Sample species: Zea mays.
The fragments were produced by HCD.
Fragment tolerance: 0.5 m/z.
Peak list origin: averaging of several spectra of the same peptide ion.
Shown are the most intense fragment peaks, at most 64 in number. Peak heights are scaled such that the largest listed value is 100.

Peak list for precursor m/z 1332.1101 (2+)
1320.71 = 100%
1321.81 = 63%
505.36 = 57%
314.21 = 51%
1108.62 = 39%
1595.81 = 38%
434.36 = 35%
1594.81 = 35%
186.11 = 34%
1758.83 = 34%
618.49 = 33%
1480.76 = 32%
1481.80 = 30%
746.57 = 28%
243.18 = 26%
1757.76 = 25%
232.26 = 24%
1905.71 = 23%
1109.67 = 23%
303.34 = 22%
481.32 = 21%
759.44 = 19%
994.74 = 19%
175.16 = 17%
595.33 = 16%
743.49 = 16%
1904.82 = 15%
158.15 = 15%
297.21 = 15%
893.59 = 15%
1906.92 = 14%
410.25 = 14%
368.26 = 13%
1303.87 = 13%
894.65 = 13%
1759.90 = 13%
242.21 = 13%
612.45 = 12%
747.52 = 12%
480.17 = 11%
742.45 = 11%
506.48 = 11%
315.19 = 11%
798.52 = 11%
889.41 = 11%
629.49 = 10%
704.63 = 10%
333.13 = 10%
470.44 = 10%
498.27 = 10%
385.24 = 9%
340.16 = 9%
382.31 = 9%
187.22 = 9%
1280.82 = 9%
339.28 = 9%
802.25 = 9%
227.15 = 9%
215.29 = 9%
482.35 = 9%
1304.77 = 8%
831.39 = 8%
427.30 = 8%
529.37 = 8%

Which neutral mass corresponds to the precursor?
2662.206 Da, which is the difference m/z − 1.00728 multiplied by 2.

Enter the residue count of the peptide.
Residue count: 24.

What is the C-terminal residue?
R (arginine).

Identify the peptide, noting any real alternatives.
NAGAIANFFYNC(+57.02)PDNTFQIAMAGR
Posterior probability: 99%

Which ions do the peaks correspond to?
1320.71 -> y12, 1321.81 -> y12 13C, 505.36 -> y5, 314.21 -> b4, 1108.62 -> y10, 1595.81 -> y14 13C, 434.36 -> y4, 1594.81 -> y14, 186.11 -> b2, 618.49 -> y6, 1480.76 -> y13, 1481.80 -> y13 13C, 746.57 -> y7, 243.18 -> b3, 1757.76 -> y15, 232.26 -> y2, 1109.67 -> y10 13C, 303.34 -> y3, 481.32 -> b6-NH3, 759.44 -> b8, 994.74 -> y9, 175.16 -> y1, 595.33 -> b7-NH3, 1904.82 -> y16, 158.15 -> a2 or y1-NH3, 297.21 -> b4-NH3, 893.59 -> y8, 410.25 -> b5-NH3, 612.45 -> b7, 747.52 -> y7 13C, 742.45 -> b8-NH3, 506.48 -> y5 13C, 889.41 -> b9-NH3, 470.44 -> a6, 498.27 -> b6, 215.29 -> a3 or y2-NH3, 482.35 -> b6-NH3 13C, 427.30 -> b5

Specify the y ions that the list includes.
y1, y2, y3, y4, y5, y6, y7, y8, y9, y10, y12, y13, y14, y15 and y16.